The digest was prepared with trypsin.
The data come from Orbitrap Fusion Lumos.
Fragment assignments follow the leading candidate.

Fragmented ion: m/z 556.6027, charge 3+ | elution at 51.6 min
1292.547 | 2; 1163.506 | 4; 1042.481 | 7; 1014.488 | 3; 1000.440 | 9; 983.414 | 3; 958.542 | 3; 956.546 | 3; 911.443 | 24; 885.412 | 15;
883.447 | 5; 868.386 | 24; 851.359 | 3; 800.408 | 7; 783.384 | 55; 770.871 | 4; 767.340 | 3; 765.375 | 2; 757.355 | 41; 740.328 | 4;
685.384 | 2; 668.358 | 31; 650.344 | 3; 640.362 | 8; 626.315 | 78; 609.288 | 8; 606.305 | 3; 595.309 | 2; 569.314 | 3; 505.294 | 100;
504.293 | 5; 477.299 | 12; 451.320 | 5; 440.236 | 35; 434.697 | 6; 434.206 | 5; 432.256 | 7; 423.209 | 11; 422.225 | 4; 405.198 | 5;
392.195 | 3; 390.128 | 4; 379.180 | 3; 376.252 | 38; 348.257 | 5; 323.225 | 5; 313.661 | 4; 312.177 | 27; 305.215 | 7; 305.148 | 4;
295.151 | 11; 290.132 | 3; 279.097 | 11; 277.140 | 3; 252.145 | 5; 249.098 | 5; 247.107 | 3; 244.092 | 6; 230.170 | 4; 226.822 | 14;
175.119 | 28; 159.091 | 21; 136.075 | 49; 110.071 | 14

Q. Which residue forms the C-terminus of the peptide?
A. Arginine, symbol R.

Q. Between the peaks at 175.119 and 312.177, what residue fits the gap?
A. Observed difference: 137.058. Matching residue: histidine (H). Residue mass: 137.059.

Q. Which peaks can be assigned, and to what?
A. 175.119 [y1 +R], 312.177 [y2 +H], 440.236 [y3 +Q], 626.315 [y4 +W], 313.661 [y4(2+)], 757.355 [y5 +M], 379.180 [y5(2+)], 885.412 [y6 +Q], 1000.440 [y7 +D], 1163.506 [y8 +Y], 1292.547 [y9 +E], 376.252 [b1 +(tmtpro)-A], 505.294 [b2 +E], 668.358 [b3 +Y], 783.384 [b4 +D], 911.443 [b5 +Q], 1042.481 [b6 +M], 295.151 [y2-NH3], 422.225 [y3-H2O], 423.209 [y3-NH3], 609.288 [y4-NH3], 305.148 [y4-NH3(2+)], 740.328 [y5-NH3], 868.386 [y6-NH3], 434.697 [y6-NH3(2+)], 983.414 [y7-NH3], 650.344 [b3-H2O], 765.375 [b4-H2O], 348.257 [a1], 477.299 [a2], 640.362 [a3], 883.447 [a5], 1014.488 [a6], 244.092 [internal DQ], 279.097 [internal YD], 110.071 [imm(H)], 136.075 [imm(Y)], 159.091 [imm(W)], 305.215 [intact tag]

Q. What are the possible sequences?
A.
  (tmtpro)-AEYDQMWQHR 0.99

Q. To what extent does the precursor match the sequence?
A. Against the calculated m/z of 556.6022, the error is +1.0 ppm.

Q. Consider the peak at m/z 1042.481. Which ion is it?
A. m/z 1042.481 represents b6, namely the first 6 residues (AEYDQM), charge 1+.

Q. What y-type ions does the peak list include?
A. y1, y2, y3, y4, y5, y6, y7, y8 and y9.

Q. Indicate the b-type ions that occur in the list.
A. b1, b2, b3, b4, b5 and b6.